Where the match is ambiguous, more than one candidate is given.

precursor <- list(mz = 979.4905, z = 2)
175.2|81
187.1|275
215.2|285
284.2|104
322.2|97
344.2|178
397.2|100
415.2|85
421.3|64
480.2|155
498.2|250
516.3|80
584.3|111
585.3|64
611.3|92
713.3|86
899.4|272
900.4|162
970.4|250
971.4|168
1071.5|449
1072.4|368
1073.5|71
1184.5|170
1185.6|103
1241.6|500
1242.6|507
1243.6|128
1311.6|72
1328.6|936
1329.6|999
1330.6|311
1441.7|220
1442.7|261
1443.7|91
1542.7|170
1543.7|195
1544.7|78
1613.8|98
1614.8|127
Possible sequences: no confident match
Neutral mass: 1956.966 Da

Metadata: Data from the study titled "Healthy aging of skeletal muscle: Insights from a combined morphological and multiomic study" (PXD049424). The sample originates from Homo sapiens. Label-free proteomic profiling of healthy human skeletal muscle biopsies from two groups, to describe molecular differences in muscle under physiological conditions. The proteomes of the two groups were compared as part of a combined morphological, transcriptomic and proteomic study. Recorded for this sample: material: skeletal muscle biopsy; clinical group: healthy (no neuromuscular disorder); extract: whole tissue protein lysate, tryptic digest. Digestion: trypsin. Acquisition details: instrument Orbitrap Fusion Lumos, fragmentation HCD. Low-resolution MS/MS; allow 0.5 m/z on fragment masses.